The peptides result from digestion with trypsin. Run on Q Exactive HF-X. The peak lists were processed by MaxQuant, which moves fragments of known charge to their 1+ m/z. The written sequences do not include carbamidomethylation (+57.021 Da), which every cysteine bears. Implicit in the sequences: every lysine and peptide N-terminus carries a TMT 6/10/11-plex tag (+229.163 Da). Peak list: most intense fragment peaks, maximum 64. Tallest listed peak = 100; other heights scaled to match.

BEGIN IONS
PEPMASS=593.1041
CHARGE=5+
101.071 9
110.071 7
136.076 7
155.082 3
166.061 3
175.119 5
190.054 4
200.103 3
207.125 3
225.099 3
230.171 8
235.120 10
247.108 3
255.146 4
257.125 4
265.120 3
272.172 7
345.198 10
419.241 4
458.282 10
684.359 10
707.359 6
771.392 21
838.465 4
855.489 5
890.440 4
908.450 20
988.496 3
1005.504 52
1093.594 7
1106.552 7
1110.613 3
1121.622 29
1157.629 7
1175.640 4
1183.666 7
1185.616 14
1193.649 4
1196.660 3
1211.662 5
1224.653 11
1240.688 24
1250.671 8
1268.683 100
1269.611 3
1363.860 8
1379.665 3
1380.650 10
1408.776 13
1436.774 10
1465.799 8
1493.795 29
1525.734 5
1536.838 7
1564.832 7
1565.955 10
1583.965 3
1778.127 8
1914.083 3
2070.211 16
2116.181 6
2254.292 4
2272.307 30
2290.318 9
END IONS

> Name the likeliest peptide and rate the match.
#1 DLPSGRPGTTGPAGAQYTPHSHQFPR (0.99)

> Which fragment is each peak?
y1: 175.119
y2: 272.172
y3: 419.241
y5: 684.359
y6: 771.392
y7: 908.450
y8: 1005.504
y9: 1106.552
y10: 1269.611
y13: 1525.734
b1: 345.198
b2: 458.282
b6: 855.489
b9: 1110.613
b10: 1211.662
b11: 1268.683
b13: 1436.774
b14: 1493.795
b15: 1564.832
y2-NH3: 255.146
y7-H2O: 890.440
y11-H2O: 1379.665
y11-NH3: 1380.650
b6-NH3: 838.465
b9-NH3: 1093.594
b10-H2O: 1193.649
b11-H2O: 1250.671
a10: 1183.666
a11: 1240.688
a13: 1408.776
a14: 1465.799
a15: 1536.838
internal-PG: 155.082
internal-AQ: 200.103
internal-PH-CO: 207.125
internal-HS: 225.099
internal-PH: 235.120
internal-YT-H2O: 247.108
internal-GAQ: 257.125
internal-YT: 265.120
Q immonium: 101.071
H immonium: 110.071
Y immonium: 136.076
cleaved tag: 230.171

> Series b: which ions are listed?
b1, b2, b6, b9, b10, b11, b13, b14 and b15.

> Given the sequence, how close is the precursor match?
The expected m/z is 593.1042, making the error -0.1 ppm.

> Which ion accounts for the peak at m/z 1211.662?
At m/z 1211.662 the ion is b10, which denotes the first 10 residues (DLPSGRPGTT), charge 1+.

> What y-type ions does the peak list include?
y1, y2, y3, y5, y6, y7, y8, y9, y10 and y13.